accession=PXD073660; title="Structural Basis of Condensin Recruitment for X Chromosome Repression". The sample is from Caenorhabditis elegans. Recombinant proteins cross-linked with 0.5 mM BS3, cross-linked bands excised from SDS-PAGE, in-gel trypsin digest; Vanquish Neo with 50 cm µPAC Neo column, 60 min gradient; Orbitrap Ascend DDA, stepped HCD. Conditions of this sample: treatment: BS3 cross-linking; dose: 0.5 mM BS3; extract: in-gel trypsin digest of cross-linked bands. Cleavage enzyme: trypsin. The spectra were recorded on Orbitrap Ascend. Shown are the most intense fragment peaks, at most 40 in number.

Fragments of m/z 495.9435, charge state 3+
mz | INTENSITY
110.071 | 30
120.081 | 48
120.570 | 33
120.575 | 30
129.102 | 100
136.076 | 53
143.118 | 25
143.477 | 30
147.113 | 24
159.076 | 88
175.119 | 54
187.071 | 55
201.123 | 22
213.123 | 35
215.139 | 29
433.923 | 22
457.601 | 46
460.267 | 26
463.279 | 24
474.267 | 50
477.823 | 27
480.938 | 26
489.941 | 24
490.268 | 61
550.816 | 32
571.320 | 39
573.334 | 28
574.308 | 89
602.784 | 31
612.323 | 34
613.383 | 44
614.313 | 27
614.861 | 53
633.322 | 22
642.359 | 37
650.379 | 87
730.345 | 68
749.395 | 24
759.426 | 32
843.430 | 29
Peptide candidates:
1. DAAKEVLK(+57.02)NWVR: 0.90
Molecular formula: C66H108N20O19; Calculated mass: 1484.8100 Da; Mass error: -0.9 ppm; Source protein: Condensin complex subunit capg-1 (capg-1, G5EFJ4); Residues: 357-368; Protein's organism: Caenorhabditis elegans; Observed mass: 1484.809 Da; Stretches of unproven order: E5-V6, W10-V11
Marked peaks:
y1: 175.119
y3: 460.267
y4: 574.308
y5: 759.426
y8^2: 550.816
y9^2: 614.861
y10^2: 650.379
y10^3: 433.923
y11^3: 457.601
b2: 187.071
b6: 614.313
a2: 159.076
precursor-H2O^3: 489.941
precursor-NH3^3: 490.268